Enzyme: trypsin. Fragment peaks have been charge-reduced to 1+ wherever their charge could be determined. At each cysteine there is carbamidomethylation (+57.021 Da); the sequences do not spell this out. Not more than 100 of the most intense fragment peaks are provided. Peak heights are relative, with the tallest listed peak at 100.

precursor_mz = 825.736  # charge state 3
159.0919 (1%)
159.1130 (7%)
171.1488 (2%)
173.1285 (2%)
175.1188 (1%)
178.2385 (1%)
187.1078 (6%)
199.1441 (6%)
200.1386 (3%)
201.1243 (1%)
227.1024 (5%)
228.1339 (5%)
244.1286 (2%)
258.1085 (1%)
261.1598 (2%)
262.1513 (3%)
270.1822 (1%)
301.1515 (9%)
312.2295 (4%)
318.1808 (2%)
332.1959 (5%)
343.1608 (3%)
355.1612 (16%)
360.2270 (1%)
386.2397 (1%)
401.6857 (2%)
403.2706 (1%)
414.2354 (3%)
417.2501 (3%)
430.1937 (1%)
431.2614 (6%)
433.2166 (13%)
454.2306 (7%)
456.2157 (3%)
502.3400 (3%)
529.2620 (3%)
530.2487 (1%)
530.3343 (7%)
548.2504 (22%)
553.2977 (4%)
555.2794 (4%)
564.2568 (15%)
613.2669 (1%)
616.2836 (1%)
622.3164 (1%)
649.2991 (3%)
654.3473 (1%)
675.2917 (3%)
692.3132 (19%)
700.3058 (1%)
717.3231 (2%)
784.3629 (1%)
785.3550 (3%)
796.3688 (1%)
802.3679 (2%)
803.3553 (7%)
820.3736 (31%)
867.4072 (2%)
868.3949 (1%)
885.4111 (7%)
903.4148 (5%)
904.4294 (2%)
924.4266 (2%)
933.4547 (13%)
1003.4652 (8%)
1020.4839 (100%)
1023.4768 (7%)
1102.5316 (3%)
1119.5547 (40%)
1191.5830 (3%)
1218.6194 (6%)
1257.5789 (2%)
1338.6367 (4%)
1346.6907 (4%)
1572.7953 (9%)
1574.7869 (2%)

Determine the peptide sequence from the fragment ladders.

Charge 3+ and m/z 825.736 put the neutral mass of the precursor at 2474.186 Da.

Stepping through the y ions from the C-terminus, beginning from water plus a proton (19.018):
y1 175.1188: +156.1010 = R
y2 262.1513: +87.0325 = S
y4 433.2166: +171.0653 = possibly G + N
y5 564.2568: +131.0402 = M
y6 692.3132: +128.0564 = Q
y7 820.3736: +128.0604 = Q
y8 933.4547: +113.0811 = L/I
y9 1020.4839: +87.0292 = S
y10 1119.5547: +99.0708 = V
y11 1218.6194: +99.0647 = V
y12 1346.6907: +128.0713 = Q
y14 1572.7953: +226.1046 = possibly E + P
Step from the last y ion to MH+: 902.40 = an unresolved gap

For the b series, read from the N-terminus and start from a proton (1.007):
b2 187.1078: +186.1005 = possibly S + V
b3 301.1515: +114.0437 = N
b4 414.2354: +113.0839 = L/I
b5 529.2620: +115.0266 = D
b6 616.2836: +87.0216 = S
b7 802.3679: +186.0843 = W
b8 903.4148: +101.0469 = T
b ion 1257.5789: +354.1641 = an unresolved gap

Reading, N- to C-terminus: {186.1005}NLDSWT{226.1046}QVVSLQQM{171.0653}SR (unresolved stretches are given as masses). Any L could be I.

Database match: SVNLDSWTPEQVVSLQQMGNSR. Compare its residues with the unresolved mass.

186.1005 Da is SV, whose residues add up to 186.100.
226.1046 Da is PE, whose residues add up to 226.095.
171.0653 Da is GN, whose residues add up to 171.064.
Its calculated mass is 2474.186 Da, and the precursor gives 2474.186.

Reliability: 0.99
Fragment ions: {"imm W": 159.09, "a2": 159.11, "internal-VV-CO": 171.15, "internal-SL-CO": 173.13, "y1": 175.12, "b2": 187.11, "internal-VV": 199.14, "internal-NL-CO": 200.14, "internal-SL": 201.12, "internal-PE": 227.10, "internal-NL": 228.13, "internal-EQ": 258.11, "y2": 262.15, "b3": 301.15, "internal-NLD": 343.16, "internal-PEQ": 355.16, "a4": 386.24, "y7-H2O^2+": 401.69, "b4": 414.24, "internal-NLDS": 430.19, "y4": 433.22, "internal-PEQV": 454.23, "b5": 529.26, "internal-PEQVV": 553.30, "y5": 564.26, "b6": 616.28, "y6-NH3": 675.29, "y6": 692.31, "b7-H2O": 784.36, "b7-NH3": 785.36, "b7": 802.37, "y7-NH3": 803.36, "y7": 820.37, "b8-H2O": 885.41, "b8": 903.41, "y8": 933.45, "y9-NH3": 1003.47, "y9": 1020.48, "y10-NH3": 1102.53, "y10": 1119.55, "y11": 1218.62, "b11": 1257.58, "b12-H2O": 1338.64, "y12": 1346.69, "y14": 1572.80}